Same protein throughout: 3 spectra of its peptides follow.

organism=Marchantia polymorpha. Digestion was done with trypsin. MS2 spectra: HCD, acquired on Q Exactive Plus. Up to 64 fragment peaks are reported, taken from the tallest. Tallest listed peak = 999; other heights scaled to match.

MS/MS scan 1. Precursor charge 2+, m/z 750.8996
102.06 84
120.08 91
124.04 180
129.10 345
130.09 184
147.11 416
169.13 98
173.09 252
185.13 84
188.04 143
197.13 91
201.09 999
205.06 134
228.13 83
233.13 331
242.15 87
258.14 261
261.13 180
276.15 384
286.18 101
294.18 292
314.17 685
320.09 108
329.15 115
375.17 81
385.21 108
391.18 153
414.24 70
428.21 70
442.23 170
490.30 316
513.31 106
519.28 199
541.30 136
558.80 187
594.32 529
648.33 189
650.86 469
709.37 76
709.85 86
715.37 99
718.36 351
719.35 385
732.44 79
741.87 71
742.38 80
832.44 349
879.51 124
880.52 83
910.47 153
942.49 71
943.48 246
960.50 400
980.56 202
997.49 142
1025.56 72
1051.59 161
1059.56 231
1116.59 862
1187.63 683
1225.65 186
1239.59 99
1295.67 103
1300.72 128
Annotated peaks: {"201.09": "b2", "1116.59": "y10", "314.17": "b3", "1187.63": "y11", "594.32": "y11++", "650.86": "y12++", "147.11": "y1", "960.50": "y8", "719.35": "y6", "276.15": "y2", "832.44": "y7", "129.10": "y1-H2O", "258.14": "y2-H2O", "173.09": "a2", "943.48": "y8-NH3", "1059.56": "y9", "519.28": "y4", "648.33": "y5", "558.80": "y10++", "1225.65": "b12", "130.09": "y1-NH3", "442.23": "b5", "391.18": "y3", "541.30": "b6", "1300.72": "y12", "385.21": "b4", "513.31": "a6", "286.18": "a3", "715.37": "y13++", "242.15": "internal QL", "185.13": "internal IA", "102.06": "Imm-E", "228.13": "internal VQ", "742.38": "parent-NH3++", "942.49": "y8-H2O"}
Ranked matches:
1. AEIAGVQLAEKDEK (prob. 99%)

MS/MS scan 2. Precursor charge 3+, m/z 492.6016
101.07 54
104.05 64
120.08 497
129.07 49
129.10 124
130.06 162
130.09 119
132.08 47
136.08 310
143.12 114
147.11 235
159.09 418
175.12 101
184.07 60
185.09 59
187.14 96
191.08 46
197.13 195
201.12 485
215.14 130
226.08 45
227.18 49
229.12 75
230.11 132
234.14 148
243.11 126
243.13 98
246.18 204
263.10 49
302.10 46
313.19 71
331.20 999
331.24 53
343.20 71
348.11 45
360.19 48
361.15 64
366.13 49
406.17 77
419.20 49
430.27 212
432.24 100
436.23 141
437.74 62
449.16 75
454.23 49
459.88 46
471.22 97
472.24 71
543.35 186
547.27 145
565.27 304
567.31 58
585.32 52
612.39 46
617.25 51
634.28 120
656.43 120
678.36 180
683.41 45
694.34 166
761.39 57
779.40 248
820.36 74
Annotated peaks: {"331.20": "y3", "201.12": "a2", "159.09": "Imm-W", "136.08": "Imm-Y", "147.11": "y1", "430.27": "y4", "197.13": "internal VP", "543.35": "y5", "234.14": "y2", "243.11": "internal NQ", "129.10": "y1-H2O", "656.43": "y6", "634.28": "b5", "130.09": "y1-NH3", "471.22": "b4", "406.17": "internal NQY", "229.12": "b2", "820.36": "b6", "313.19": "y3-H2O", "185.09": "internal PS", "101.07": "Imm-Q", "617.25": "b5-NH3", "227.18": "internal II"}
Ranked matches:
1. DLNQYWIIVPSK (prob. 99%)
Further peaks fit a co-eluting peptide: YDSMLGIFDADVK [z=3] - y2 246.18, b3 366.13, y4 432.24, y5 547.27, y6 694.34

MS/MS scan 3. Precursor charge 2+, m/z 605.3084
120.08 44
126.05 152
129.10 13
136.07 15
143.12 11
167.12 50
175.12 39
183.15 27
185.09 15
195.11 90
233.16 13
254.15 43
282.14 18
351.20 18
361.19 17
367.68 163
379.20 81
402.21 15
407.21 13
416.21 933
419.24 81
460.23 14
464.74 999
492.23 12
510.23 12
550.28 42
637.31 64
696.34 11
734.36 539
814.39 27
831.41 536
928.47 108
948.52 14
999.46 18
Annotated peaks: {"464.74": "y8++", "416.21": "y7++", "734.36": "y6", "831.41": "y7", "367.68": "y6++", "928.47": "y8", "195.11": "internal PP", "419.24": "y3", "379.20": "b4", "637.31": "y5", "167.12": "internal PP-CO", "120.08": "Imm-F", "254.15": "a3", "550.28": "y4", "175.12": "y1", "814.39": "y7-NH3", "351.20": "a4", "282.14": "b3", "361.19": "b4-H2O", "402.21": "y3-NH3", "185.09": "internal PS", "407.21": "y7-H2O++", "510.23": "internal PPPSM"}
Ranked matches:
1. (pyro)-QGIPPPSMPFR (prob. 99%)

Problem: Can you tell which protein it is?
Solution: Ricin B lectin domain-containing protein (AXG93_4079s1000, A0A176VUP4).

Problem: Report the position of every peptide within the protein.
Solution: QGIPPPSMPFR (237-247), AEIAGVQLAEKDEK (311-324), DLNQYWIIVPSK (325-336).

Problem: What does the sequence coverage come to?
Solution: 9% (37 of 393 residues).